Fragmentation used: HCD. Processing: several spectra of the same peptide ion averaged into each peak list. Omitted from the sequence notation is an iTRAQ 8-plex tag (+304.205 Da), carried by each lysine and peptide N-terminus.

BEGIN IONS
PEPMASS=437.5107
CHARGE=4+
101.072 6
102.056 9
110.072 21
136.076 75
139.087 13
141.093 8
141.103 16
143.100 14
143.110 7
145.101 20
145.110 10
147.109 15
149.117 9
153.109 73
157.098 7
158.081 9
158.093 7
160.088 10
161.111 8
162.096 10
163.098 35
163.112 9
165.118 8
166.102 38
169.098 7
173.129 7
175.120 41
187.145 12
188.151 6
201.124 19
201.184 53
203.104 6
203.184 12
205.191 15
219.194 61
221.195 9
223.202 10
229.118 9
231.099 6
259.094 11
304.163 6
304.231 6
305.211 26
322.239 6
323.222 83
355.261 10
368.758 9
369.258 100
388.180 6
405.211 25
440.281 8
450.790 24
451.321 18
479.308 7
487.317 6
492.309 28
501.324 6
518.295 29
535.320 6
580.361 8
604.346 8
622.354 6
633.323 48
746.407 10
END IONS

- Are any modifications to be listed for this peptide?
  No reportable modification.

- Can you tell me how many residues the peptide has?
  It contains 9 residues.

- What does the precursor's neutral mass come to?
  1746.014 Da [(m/z − 1.00728) × 4].

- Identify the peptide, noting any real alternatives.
  KYTIDLTER (confident)

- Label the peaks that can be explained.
  b1 2+ (369.258), imm. Y (136.076), y5 (633.323), y1 (175.120), y4 (518.295), b3-H2O 2+ (492.309), whole tag (305.211), y3 (405.211), b2 2+ (450.790), y6 (746.407), imm. E (102.056), y1-NH3 (158.093), y2 (304.163), y3-NH3 (388.180)

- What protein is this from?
  Chaperone protein ClpB (clpB, P63284), residues 163 to 171.

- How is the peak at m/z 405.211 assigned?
  The m/z 405.211 peak is y3, meaning the last 3 residues (TER), charge 1+.